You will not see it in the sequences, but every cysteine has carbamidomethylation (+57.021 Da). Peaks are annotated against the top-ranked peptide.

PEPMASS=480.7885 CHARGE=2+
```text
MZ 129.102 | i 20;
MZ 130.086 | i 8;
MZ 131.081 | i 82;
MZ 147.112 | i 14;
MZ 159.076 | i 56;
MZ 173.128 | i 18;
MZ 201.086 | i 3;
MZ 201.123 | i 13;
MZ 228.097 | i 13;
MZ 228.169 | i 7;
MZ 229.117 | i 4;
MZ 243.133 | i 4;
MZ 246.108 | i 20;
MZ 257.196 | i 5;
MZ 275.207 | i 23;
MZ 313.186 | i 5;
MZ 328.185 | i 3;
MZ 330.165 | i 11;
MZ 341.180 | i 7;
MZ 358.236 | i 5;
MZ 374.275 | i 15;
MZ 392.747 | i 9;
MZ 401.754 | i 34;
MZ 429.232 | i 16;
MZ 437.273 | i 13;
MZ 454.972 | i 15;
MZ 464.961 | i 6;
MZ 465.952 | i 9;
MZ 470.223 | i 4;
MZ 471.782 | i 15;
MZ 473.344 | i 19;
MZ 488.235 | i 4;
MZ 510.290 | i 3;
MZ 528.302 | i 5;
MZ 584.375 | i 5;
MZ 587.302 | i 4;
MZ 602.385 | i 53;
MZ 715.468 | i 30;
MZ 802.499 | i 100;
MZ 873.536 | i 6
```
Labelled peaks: 129.102 -> y1-H2O | 130.086 -> y1-NH3 | 131.081 -> a2 | 147.112 -> y1 | 159.076 -> b2 | 173.128 -> int(SL-CO) | 201.123 -> int(SL) | 228.097 -> b3-H2O | 228.169 -> int(VK) | 229.117 -> int(EV) | 243.133 -> int(LE) | 246.108 -> b3 | 257.196 -> y2-H2O | 275.207 -> y2 | 328.185 -> int(EVV) | 330.165 -> int(SLE) | 341.180 -> b4-H2O | 358.236 -> y6(2+) | 374.275 -> y3 | 392.747 -> y7-H2O(2+) | 401.754 -> y7(2+) | 429.232 -> int(SLEV) | 437.273 -> y8(2+) | 470.223 -> b5-H2O | 471.782 -> p-H2O(2+) | 473.344 -> y4 | 488.235 -> b5 | 584.375 -> y5-H2O | 587.302 -> b6 | 602.385 -> y5 | 715.468 -> y6 | 802.499 -> y7 | 873.536 -> y8
Candidate peptides:
* SASLEVVKK: 0.99
Modified residues: none
Chemical formula: C42H77N11O14
Error: -2.8 ppm
Share of listed intensity explained: 93%
Cleavages seen: 8 of 8
Organism: Homo sapiens
Stretches of unproven order: none

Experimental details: In terms of species, the sample is from Homo sapiens. Which fragmentation method? HCD.